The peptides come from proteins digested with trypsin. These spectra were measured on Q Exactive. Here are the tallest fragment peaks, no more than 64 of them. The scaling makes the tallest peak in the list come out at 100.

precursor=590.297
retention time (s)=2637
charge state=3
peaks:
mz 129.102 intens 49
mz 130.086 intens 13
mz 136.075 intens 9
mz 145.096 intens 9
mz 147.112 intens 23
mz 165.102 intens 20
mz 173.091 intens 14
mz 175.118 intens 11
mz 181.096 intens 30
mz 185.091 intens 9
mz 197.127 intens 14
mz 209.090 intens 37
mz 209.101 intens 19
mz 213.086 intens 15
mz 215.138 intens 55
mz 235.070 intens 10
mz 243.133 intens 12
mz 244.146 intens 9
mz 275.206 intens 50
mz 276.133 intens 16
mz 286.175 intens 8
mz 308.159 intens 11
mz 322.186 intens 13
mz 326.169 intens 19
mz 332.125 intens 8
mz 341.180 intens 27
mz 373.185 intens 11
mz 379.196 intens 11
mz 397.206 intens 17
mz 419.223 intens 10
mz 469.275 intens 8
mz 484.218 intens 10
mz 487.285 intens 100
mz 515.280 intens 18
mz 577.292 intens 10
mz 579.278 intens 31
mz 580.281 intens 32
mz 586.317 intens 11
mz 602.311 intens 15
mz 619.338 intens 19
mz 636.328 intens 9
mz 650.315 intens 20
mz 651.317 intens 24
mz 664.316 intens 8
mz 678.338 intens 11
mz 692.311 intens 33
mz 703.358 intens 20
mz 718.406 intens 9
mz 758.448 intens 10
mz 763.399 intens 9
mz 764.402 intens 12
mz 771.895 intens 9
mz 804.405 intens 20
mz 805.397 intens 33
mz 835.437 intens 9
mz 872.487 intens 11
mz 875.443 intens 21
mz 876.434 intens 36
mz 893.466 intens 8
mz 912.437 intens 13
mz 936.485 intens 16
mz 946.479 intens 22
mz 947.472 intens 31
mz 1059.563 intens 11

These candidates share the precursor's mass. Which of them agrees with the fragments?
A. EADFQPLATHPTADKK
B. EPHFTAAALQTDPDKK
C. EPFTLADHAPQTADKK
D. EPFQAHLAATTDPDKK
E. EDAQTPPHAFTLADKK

D. Matching the b and y ions to the spectrum gives 2 for A, 7 for B, 3 for C, 11 for D and 2 for E.

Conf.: fairly high
Ions assigned: {"y1-H2O": 129.102, "y1-NH3": 130.086, "int. AT-CO": 145.096, "y1": 147.112, "int. AT": 173.091, "int. DP-CO": 185.091, "b2-H2O": 209.090, "int. AH": 209.101, "int. DP": 213.086, "y4++": 244.146, "y2": 275.206, "int. FQ": 276.133, "int. AHL": 322.186, "int. PDK": 341.180, "int. PFQ": 373.185, "y4-H2O": 469.275, "b4-H2O": 484.218, "y4": 487.285, "y5": 602.311, "b6-H2O": 692.311, "y6": 703.358, "y14++": 771.895, "y7": 804.405, "b7-H2O": 805.397, "y8": 875.443, "b8-H2O": 876.434, "y9": 946.479, "b9-H2O": 947.472, "y10": 1059.563}